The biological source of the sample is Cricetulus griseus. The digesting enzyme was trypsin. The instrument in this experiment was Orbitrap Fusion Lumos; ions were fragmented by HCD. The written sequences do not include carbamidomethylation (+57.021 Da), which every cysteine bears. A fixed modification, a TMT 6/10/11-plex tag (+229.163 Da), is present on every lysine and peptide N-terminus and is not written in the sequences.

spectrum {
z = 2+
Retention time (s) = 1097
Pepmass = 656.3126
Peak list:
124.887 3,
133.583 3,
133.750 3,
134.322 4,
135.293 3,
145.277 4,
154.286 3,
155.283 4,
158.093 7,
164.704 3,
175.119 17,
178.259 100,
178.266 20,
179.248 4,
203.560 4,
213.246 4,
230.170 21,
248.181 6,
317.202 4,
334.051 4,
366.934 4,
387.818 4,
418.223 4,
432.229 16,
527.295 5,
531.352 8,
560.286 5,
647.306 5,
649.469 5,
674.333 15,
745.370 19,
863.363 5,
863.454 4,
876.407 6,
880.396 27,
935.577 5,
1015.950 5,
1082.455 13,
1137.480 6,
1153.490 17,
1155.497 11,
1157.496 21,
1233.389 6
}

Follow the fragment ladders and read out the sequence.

The precursor has m/z 656.3126 and charge 2+, which gives a neutral mass of 1310.611 Da.

Here is the b series, read from the N-terminus and starting from a proton (1.007):
b1 317.202: +316.195 = S with the terminal +229.16
b2 432.229: +115.027 = D
b3 560.286: +128.057 = Q
b4 674.333: +114.047 = N
b5 745.370: +71.037 = A
b6 876.407: +131.037 = M
Last b ion to whole peptide (MH+, less water): 417.20 = residues not identified by this step

So far the sequence reads SDQNAM[417.20], with masses in place of the unread parts.

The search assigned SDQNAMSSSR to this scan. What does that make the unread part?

417.20 Da is SSSR, whose residues add up to 417.197.
Its calculated mass is 1310.609 Da, and the precursor gives 1310.611.

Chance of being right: 99%
Marked peaks:
175.119: y1
880.396: y8
317.202: b1
432.229: b2
560.286: b3
674.333: b4
745.370: b5
876.407: b6
158.093: y1-NH3
863.363: y8-NH3
647.306: parent-H2O²⁺
230.170: cleaved tag